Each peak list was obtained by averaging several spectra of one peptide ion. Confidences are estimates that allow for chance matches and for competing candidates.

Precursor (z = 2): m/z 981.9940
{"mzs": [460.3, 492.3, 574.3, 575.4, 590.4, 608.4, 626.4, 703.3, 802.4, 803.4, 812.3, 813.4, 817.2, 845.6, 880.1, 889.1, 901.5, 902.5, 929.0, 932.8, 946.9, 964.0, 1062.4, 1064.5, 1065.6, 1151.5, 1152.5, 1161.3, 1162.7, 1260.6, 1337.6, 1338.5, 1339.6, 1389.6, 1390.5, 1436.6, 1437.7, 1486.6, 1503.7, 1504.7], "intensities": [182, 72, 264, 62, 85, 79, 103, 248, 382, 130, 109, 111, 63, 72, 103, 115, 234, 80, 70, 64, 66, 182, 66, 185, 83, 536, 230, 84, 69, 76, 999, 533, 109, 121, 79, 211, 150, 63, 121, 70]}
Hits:
#1 VSSGPVVWSYVVENPESK (confidence 99%)
Formula: C89H135N21O29
Monoisotopic mass: 1961.9735 Da
Explained intensity: 87%
Interpreted peaks: y4 = 460.3 | y5 = 574.3 | y6 = 703.3 | y7 = 802.4 | y8 = 901.5 | y9 = 1064.5 | y10 = 1151.5 | y11 = 1337.6 | y12 = 1436.6 | y14^2+ = 817.2 | y15^2+ = 845.6 | y16^2+ = 889.1 | y17^2+ = 932.8 | b7 = 626.4 | b8 = 812.3 | b10 = 1062.4 | b12 = 1260.6 | b13 = 1389.6 | b14 = 1503.7 | y16-H2O^2+ = 880.1 | b7-H2O = 608.4 | b14-NH3 = 1486.6 | y5 M+1 = 575.4 | y7 M+1 = 803.4 | y8 M+1 = 902.5 | y9 M+1 = 1065.6 | y10 M+1 = 1152.5 | y11 M+1 = 1338.5 | b13 M+1 = 1390.5 | y12 M+1 = 1437.7 | b14 M+1 = 1504.7

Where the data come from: Species sampled: Schizosaccharomyces pombe. Peptides were fragmented with CID. Fragment masses are of low resolution, good to about 0.5 m/z.